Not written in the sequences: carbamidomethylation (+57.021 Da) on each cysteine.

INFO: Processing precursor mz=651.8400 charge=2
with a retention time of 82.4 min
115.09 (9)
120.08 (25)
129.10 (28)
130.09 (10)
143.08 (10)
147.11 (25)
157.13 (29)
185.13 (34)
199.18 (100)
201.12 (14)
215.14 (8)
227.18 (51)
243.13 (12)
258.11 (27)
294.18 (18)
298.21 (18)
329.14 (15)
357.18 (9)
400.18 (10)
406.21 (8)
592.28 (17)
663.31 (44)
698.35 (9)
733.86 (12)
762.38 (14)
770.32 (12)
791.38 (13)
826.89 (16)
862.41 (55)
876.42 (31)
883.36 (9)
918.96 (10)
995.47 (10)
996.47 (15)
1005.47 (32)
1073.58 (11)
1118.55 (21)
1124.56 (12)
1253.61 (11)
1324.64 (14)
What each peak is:
147.11: y1 +K
406.21: y4 +MGA
592.28: y6 +GE
663.31: y7 +A
762.38: y8 +V
876.42: y9 +N
1005.47: y10 +E
1118.55: y11 +L
185.13: b2 +AL
298.21: b3 +L
129.10: y1-H2O
130.09: y1-NH3
201.12: y2-NH3
157.13: a2
258.11: internal-AGE
357.18: internal-LEN
Proposed peptide: ALLENVAGEMGAK
Assignment confidence: 0.99
Molecular formula: C55H95N15O19S
Calculated monoisotopic mass: 1301.6649 Da
Intensity explained: 44%
Cleavages seen: 8 of 12
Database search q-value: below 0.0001
Neutral mass: 1301.665 Da

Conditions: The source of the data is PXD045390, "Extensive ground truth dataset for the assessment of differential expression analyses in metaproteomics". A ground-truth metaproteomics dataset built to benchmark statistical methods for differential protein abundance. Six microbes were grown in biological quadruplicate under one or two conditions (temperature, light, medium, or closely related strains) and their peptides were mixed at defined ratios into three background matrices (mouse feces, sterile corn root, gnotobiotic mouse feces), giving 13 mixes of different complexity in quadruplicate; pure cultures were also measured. The sample was digested using trypsin. The peptide ions were fragmented by HCD; the mass spectrometer was Orbitrap Exploris 480.